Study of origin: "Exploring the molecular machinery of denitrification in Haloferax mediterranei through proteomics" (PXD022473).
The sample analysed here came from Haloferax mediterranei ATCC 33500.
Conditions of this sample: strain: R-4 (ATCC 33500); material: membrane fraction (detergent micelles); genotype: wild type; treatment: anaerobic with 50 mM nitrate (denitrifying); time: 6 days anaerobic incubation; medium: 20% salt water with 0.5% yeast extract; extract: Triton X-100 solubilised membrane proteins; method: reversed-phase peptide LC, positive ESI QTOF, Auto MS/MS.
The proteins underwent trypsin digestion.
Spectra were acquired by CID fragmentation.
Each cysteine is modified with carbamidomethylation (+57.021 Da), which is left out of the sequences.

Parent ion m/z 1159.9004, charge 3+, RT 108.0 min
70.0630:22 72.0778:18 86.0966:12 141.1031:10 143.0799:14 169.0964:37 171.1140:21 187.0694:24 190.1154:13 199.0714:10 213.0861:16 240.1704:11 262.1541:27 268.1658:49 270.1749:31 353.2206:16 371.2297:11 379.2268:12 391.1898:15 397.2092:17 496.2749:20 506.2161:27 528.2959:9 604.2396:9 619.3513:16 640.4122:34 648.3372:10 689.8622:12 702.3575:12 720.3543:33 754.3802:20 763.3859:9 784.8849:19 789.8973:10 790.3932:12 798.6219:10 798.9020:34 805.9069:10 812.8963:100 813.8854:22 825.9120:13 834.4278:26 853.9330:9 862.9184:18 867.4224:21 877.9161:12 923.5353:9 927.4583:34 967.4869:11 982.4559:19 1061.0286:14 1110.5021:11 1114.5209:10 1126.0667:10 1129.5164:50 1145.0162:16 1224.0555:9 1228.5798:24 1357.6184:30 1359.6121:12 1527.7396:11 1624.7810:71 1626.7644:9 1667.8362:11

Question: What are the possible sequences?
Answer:
1. AVVTIRPGEWDATEAAGEPAVEVFDFTLDESR (prob. 0.99)

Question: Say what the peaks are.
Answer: [(70.0630, "imm P"), (72.0778, "imm V"), (86.0966, "imm L/I"), (141.1031, "internal PA-CO"), (143.0799, "internal AA"), (169.0964, "internal PA"), (171.1140, "b2"), (187.0694, "internal GE"), (262.1541, "y2"), (268.1658, "internal PAV"), (353.2206, "b4-H2O"), (371.2297, "b4"), (391.1898, "y3"), (397.2092, "internal EPAV"), (496.2749, "internal PAVEV"), (506.2161, "y4"), (640.4122, "b6"), (648.3372, "b12^2+"), (689.8622, "b13-H2O^2+"), (720.3543, "y6"), (754.3802, "b14-H2O^2+"), (763.3859, "b14^2+"), (789.8973, "b15-H2O^2+"), (790.3932, "b15-NH3^2+"), (798.9020, "b15^2+"), (812.8963, "y14^2+"), (825.9120, "b16-NH3^2+"), (834.4278, "b16^2+"), (853.9330, "b17-H2O^2+"), (862.9184, "b17^2+"), (867.4224, "y7"), (923.5353, "b9"), (927.4583, "b18^2+"), (967.4869, "b19-NH3^2+"), (982.4559, "y8"), (1061.0286, "b21^2+"), (1129.5164, "y9"), (1228.5798, "y10"), (1357.6184, "y11"), (1527.7396, "y13"), (1624.7810, "y14"), (1667.8362, "b16")]